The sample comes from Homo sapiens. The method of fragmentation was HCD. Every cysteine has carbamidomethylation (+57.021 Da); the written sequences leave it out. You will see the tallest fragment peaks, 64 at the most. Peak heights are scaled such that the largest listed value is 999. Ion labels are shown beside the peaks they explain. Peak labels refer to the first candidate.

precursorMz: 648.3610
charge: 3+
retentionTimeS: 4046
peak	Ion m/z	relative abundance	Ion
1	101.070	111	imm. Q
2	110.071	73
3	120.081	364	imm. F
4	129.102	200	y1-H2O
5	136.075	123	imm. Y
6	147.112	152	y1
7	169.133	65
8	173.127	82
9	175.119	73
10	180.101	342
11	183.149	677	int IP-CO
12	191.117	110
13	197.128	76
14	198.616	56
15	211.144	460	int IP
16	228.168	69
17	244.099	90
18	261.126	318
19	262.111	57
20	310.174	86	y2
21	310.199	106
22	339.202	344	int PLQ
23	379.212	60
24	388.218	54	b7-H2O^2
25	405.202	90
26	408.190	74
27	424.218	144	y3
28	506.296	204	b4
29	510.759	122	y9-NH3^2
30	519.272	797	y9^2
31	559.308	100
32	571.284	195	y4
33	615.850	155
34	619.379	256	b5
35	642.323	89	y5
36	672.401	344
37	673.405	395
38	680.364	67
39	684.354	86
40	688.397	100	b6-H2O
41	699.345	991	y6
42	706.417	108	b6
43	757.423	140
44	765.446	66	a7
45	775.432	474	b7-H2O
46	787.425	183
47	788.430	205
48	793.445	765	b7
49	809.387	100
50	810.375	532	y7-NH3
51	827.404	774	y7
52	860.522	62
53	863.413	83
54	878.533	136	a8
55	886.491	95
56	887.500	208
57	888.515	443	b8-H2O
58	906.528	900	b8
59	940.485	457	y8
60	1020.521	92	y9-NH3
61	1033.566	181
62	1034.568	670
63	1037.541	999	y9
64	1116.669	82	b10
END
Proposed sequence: KTYLISSIPLQGAFNYK, confident, 99%
Modified residues: none; Intensity explained: 70%; Source protein: Prolactin-inducible protein (PIP, P12273); Order taken from the database: K1-L4